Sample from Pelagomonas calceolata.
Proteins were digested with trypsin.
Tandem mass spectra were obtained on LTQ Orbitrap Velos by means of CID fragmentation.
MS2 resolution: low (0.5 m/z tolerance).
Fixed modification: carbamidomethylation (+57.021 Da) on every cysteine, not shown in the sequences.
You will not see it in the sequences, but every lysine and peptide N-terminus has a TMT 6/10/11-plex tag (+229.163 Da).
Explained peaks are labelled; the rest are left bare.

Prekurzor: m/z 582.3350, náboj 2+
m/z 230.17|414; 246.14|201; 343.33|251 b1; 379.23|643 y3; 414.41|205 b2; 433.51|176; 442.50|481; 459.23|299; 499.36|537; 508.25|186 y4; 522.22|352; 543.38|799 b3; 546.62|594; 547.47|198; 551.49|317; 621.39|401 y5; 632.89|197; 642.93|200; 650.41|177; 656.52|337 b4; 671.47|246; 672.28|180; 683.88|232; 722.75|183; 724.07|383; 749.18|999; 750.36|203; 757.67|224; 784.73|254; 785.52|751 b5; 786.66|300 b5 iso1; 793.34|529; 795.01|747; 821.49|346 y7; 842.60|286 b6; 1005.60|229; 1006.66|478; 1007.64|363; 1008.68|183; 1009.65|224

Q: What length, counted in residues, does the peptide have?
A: Length: 8 residues.

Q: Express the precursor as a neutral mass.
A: M = (m/z − 1.00728) × 2 = 1162.655 Da.

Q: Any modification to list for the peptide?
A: Modifications to report: none.

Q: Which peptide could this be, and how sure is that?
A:
#1 LAELEGFR 0.99

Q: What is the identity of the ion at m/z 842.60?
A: m/z 842.60: b6, the first 6 residues (LAELEG), charge 1+.

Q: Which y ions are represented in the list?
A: y3, y4, y5 and y7.

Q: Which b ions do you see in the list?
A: b1, b2, b3, b4, b5 and b6.

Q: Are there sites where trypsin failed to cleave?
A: None present.